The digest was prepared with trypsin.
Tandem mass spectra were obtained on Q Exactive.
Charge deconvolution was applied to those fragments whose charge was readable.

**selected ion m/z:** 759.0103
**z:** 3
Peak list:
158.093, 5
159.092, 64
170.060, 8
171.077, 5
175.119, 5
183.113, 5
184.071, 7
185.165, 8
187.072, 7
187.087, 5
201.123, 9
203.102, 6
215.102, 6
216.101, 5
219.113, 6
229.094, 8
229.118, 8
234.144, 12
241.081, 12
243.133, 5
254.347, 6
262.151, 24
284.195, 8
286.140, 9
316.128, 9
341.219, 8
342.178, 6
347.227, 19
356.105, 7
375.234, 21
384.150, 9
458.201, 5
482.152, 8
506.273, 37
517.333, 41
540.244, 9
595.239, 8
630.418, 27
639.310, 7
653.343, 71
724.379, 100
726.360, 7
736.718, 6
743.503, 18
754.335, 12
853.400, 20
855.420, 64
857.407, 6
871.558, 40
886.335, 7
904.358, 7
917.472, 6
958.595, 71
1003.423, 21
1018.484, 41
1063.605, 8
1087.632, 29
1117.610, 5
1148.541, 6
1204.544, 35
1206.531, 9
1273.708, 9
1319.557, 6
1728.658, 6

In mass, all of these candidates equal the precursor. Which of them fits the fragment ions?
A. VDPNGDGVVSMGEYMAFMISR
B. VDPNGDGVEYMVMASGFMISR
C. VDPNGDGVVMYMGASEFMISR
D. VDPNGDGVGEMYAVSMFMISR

The peptide is VDPNGDGVVSMGEYMAFMISR (A). b and y ions that find a matching peak: 12 for A, 7 for B, 8 for C and 7 for D.

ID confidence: 99%
Matched peaks:
mz,ion
158.093,y1-NH3
175.119,y1
183.113,internal-IS-H2O
187.072,internal-GE
201.123,internal-IS
215.102,b2
219.113,internal-AF
262.151,y2
375.234,y3
384.150,internal-DPNG
506.273,y4
653.343,y5
724.379,y6
754.335,b8
853.400,b9
855.420,y7
1018.484,y8
1204.544,y10